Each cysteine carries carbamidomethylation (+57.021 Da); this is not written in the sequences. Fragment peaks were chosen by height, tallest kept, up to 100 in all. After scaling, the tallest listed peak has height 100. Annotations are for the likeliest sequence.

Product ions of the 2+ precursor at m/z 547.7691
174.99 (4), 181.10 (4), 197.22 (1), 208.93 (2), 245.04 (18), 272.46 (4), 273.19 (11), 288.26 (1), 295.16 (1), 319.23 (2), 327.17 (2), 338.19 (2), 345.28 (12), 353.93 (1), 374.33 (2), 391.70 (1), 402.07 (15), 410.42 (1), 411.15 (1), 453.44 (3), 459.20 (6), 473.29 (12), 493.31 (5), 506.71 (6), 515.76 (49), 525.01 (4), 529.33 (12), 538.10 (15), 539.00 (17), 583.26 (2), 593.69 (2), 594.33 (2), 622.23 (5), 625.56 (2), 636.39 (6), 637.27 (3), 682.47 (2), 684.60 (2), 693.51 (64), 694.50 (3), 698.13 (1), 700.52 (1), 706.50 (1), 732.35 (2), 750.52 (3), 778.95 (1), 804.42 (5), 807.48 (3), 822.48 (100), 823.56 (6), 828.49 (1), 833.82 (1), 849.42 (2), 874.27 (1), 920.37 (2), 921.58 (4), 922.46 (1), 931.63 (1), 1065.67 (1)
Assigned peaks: 822.48 y7, 693.51 y6, 245.04 a2, 539.00 p-18(2+), 402.07 b3, 473.29 y4, 345.28 y3, 273.19 b2, 459.20 b4, 823.56 y7+i, 636.39 y5, 622.23 b5, 804.42 y7-18, 921.58 y8, 694.50 y6+i, 807.48 b7, 637.27 y5+i, 374.33 a3, 594.33 a5, 920.37 b8, 732.35 b6-18, 922.46 y8+i, 288.26 y2
Interpretation: (+26)-M(ox)VEGYQGLR
Match confidence: good
Next best: n/a
PTMs: an acetaldehyde adduct on the N-terminus and oxidation on M1
Monoisotopic mass: 1093.5226 Da
Error: +0.9 ppm
Intensity explained: 67%
Cleavages seen: 8 of 8
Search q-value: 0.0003
Precursor neutral mass: 1093.524 Da

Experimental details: The origin of the sample is Homo sapiens. Sample conditions: strain: MCF-7; material: cells; extract: immunoprecipitate, in-gel trypsin digest. Digestion was done with trypsin. Fragment tolerance: 0.5 m/z.